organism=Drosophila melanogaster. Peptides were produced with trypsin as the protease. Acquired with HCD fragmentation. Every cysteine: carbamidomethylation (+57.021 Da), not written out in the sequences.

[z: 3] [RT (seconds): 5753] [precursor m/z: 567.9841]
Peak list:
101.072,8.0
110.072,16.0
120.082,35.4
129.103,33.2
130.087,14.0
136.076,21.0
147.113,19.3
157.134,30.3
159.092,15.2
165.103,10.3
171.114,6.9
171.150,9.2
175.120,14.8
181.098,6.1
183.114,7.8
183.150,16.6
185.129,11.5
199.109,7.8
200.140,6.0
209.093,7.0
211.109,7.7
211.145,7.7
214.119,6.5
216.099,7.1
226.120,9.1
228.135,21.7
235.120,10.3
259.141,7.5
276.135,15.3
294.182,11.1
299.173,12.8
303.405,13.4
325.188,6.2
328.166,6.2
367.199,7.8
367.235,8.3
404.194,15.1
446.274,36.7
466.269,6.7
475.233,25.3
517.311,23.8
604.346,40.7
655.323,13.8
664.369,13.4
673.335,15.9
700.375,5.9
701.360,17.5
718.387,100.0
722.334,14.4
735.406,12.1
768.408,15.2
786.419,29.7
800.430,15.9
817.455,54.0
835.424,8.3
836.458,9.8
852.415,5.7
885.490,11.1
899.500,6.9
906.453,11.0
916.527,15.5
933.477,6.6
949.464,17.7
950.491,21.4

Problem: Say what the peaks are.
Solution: 175.120 -> y1 +R; 446.274 -> y4 +GIT; 517.311 -> y5 +A; 604.346 -> y6 +S; 718.387 -> y7 +N; 817.455 -> y8 +V; 916.527 -> y9 +V; 276.135 -> b2 +FQ; 404.194 -> b3 +Q; 475.233 -> b4 +A; 673.335 -> b6 +PT; 786.419 -> b7 +I; 885.490 -> b8 +V; 259.141 -> y2-NH3; 700.375 -> y7-H2O; 701.360 -> y7-NH3; 800.430 -> y8-NH3; 899.500 -> y9-NH3; 655.323 -> b6-H2O; 768.408 -> b7-H2O; 171.114 -> int GI; 181.098 -> int PT-H2O; 199.109 -> int PT; 214.119 -> int VN; 216.099 -> int SAG; 328.166 -> int QQA; 101.072 -> Q immonium; 120.082 -> F immonium

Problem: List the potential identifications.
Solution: {"FQQAPTIVVNSAGITR": 0.99}
Probably co-isolated: ALNTALEQFK (2+, m/z 567.81): 147.113 -> y1; 185.129 -> b2; 294.182 -> y2; 299.173 -> b3; 664.369 -> y5; 735.406 -> y6; 836.458 -> y7